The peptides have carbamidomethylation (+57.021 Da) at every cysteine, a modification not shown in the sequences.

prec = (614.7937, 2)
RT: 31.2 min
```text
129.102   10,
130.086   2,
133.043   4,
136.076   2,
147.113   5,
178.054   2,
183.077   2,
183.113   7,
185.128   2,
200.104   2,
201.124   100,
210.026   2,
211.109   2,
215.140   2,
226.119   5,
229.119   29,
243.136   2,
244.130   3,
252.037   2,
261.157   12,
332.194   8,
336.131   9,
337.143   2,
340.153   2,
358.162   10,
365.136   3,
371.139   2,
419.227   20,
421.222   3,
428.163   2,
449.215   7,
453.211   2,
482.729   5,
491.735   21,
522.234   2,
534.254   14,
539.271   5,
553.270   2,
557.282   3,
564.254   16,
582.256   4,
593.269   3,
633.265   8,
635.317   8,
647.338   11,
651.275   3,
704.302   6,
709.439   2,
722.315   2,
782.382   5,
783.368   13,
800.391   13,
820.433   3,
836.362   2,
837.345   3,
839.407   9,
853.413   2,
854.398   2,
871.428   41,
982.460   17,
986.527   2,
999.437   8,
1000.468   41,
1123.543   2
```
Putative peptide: DLEAH(+15.99)IDSANK 0.90
Chemical formula: C50H81N15O21
Explained intensity: 73%
Backbone bonds with an ion: 10 of 10
Protein: Myosin-9 (MYH9, P35579)
Species: Homo sapiens
Measured neutral mass: 1227.573 Da
Residues the ladder does not order: none
Identified fragments:
y1	147.11
y2	261.16
y3	332.19
y4	419.23
y5	534.25
y6	647.34
y7	800.39
y8	871.43
y9	1000.47
y10²⁺	557.28
b2	229.12
b3	358.16
b5	582.26
y1-H2O	129.10
y1-NH3	130.09
y2-NH3	244.13
y7-H2O	782.38
y7-NH3	783.37
y8-H2O	853.41
y8-NH3	854.40
y9-H2O	982.46
y9-H2O²⁺	491.74
b2-H2O	211.11
b3-H2O	340.15
a2	201.12
internal LE-CO	215.14
internal LE	243.14
internal AH(+15.99)ID	453.21

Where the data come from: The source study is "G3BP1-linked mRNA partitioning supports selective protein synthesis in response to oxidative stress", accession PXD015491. Derived from Homo sapiens. Conditions of this sample: strain: PC-3; material: cells; extract: streptavidin pull-down of APEX-biotinylated proteins; silac mix: light empty-vector APEX control and heavy APEX-G3BP1. Digestion of the proteins employed trypsin. Acquired on Orbitrap Fusion Lumos with HCD.